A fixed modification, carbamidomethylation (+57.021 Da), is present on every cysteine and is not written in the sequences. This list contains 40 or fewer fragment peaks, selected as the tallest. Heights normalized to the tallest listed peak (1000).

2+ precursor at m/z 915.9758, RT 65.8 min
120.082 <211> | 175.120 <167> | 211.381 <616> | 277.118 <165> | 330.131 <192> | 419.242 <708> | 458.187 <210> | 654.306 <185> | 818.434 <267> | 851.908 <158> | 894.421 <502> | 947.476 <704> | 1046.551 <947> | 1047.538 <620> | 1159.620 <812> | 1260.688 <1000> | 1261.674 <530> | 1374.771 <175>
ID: GAEEALTLVEYHVPFR
Reliability: confident
Other candidates: none in contention
Theoretical neutral mass: 1829.9312 Da
Precursor error: +3.2 ppm
Explained intensity: 66%
Bonds covered: 8 of 15
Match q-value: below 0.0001
Protein: uroporphyrinogen-III C-methyltransferase (cobA, Q57CK1)
Residues: 109-124
Organism: Brucella abortus
Precursor neutral mass: 1829.937 Da
Identified fragments: 120.082: immonium F | 175.120: y1 | 330.131: int(AEE) | 419.242: y3 | 458.187: b5 | 654.306: b7-H2O | 818.434: y6 | 947.476: y7 | 1046.551: y8 | 1159.620: y9 | 1260.688: y10

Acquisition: Taxonomy: Brucella abortus. Cleavage enzyme: trypsin. Measured on Q Exactive.